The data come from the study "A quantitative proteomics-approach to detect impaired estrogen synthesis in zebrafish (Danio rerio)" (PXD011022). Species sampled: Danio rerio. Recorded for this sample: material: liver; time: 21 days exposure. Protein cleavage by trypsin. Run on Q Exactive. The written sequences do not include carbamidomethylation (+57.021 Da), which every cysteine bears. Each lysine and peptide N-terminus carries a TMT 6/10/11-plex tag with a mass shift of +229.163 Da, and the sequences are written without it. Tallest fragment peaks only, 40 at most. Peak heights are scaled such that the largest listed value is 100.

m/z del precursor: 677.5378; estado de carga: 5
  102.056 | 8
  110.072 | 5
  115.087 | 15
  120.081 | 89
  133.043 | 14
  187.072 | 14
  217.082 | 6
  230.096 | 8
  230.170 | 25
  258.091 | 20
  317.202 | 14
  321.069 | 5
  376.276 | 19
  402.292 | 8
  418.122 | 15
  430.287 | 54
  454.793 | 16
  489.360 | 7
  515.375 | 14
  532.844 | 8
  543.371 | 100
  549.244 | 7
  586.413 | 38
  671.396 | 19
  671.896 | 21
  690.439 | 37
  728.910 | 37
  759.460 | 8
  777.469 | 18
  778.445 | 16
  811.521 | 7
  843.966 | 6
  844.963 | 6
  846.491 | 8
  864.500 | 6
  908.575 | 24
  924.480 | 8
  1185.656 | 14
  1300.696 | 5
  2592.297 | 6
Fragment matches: 376.28 [y1 +K]; 489.36 [y2 +L]; 586.41 [y3 +P]; 811.52 [y5 +PQ]; 908.58 [y6 +P]; 454.79 [y6++]; 532.84 [y7++ +R]; 671.40 [y9++ +NY]; 728.91 [y10++ +D]; 778.45 [y11++ +V]; 843.97 [y12++ +M]; 317.20 [b1 +S]; 430.29 [b2 +L]; 543.37 [b3 +L]; 690.44 [b4 +F]; 777.47 [b5 +S]; 864.50 [b6 +S]; 759.46 [b5-H2O]; 846.49 [b6-H2O]; 402.29 [a2]; 515.38 [a3]; 187.07 [int EG]; 217.08 [int SE]; 230.10 [int PC-CO]; 258.09 [int PC]; 321.07 [int CC]; 418.12 [int PCC]; 549.24 [int DNYR]; 102.06 [immonium E]; 120.08 [immonium F]; 133.04 [immonium C(cam)]; 230.17 [intact tag]; 671.90 [y9++ 13C]
Top hit: SLLFSSEGETPCCMVDNYRPPQPLK [99%]
Molecular formula: C142[13C]8H237N35[15N]2O45S3
Matched intensity: 92%
Neutral mass: 3382.653 Da
Order not fixed by the main ion series: E7-C13, N17-Y18, P21-Q22